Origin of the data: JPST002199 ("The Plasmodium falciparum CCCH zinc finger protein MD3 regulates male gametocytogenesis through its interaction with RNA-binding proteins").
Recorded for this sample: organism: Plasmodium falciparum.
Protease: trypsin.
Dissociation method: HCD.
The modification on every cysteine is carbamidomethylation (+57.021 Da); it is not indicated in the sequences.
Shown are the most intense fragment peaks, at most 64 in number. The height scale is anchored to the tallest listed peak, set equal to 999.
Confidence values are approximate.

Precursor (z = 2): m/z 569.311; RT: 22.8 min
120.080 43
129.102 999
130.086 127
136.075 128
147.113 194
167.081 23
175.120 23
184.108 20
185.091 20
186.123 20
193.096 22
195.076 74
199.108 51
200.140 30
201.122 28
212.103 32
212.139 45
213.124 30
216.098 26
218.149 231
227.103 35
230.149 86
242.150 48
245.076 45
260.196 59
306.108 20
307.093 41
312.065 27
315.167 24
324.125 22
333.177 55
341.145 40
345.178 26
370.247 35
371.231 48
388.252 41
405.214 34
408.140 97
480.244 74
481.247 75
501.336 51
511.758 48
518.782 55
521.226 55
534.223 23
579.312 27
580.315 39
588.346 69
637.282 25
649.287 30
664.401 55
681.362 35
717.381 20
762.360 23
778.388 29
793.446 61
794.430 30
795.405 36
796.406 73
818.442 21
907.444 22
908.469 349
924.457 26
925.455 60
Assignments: y1+ +K 147.113 | y2+ +L 260.196 | y3+ +Q 388.252 | y4+ +L 501.336 | y5+ +Y 664.401 | y6+ +E 793.446 | y7+ +D 908.469 | y8++ +K 518.782 | b2+ +TK 230.149 | b3+ +D 345.178 | b5+ +EY 637.282 | y1-H2O+ 129.102 | y1-NH3+ 130.086 | y3-NH3+ 371.231 | b2-H2O+ 212.139 | b2-NH3+ 213.124 | internal YLQ 405.214 | internal DEY 408.140 | internal DEYL 521.226 | immonium Y 136.075
Putative IDs:
* TKDEYLQLK (confidence 99%)
PTMs: none | Theoretical neutral mass: 1136.6077 Da | Matched intensity: 59% | Cleavages seen: 8 of 8 | Observed mass: 1136.607 Da | Residues whose order the peaks leave open: none
Probable co-eluting peptide: NPENTVFDAK [z=2] - b2+ 212.103 | y2+ 218.149 | y3+ 333.177 | b3+ 341.145 | y4+ 480.244 | y5+ 579.312